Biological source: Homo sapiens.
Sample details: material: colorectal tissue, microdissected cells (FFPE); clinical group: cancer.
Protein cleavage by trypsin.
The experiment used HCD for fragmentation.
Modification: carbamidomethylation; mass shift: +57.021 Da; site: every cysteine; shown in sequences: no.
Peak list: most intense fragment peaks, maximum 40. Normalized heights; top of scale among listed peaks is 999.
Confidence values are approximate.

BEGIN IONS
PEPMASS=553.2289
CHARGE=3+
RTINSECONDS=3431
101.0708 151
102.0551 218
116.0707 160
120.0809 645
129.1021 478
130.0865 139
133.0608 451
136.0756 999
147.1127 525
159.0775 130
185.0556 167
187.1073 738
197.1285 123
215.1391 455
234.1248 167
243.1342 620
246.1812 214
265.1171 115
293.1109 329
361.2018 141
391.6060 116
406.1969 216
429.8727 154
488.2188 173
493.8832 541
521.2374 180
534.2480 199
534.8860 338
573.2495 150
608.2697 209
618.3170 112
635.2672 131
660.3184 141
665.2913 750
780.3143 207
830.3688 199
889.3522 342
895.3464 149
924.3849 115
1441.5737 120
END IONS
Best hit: IEYNDQN[+0.9840]DGSCDVK, 95%
Calculated monoisotopic mass: 1656.6573 Da
Precursor mass error: +4.5 ppm
Matched intensity: 53%
Cleavages seen: 10 of 13
Source protein: Filamin-B (FLNB, O75369)
Protein positions: 594-607
Observed mass: 1656.665 Da
Stretches of unproven order: I1-E2, N4-D5, C11-D12
Identified fragments:
101.0708,Q immonium
102.0551,E immonium
129.1021,y1-H2O
130.0865,y1-NH3
136.0756,Y immonium
147.1127,y1
215.1391,a2
243.1342,b2
246.1812,y2
265.1171,int. EY-CO
293.1109,int. EY
406.1969,b3
521.2374,y4
608.2697,y5
635.2672,b5
665.2913,y6
780.3143,y7
895.3464,y8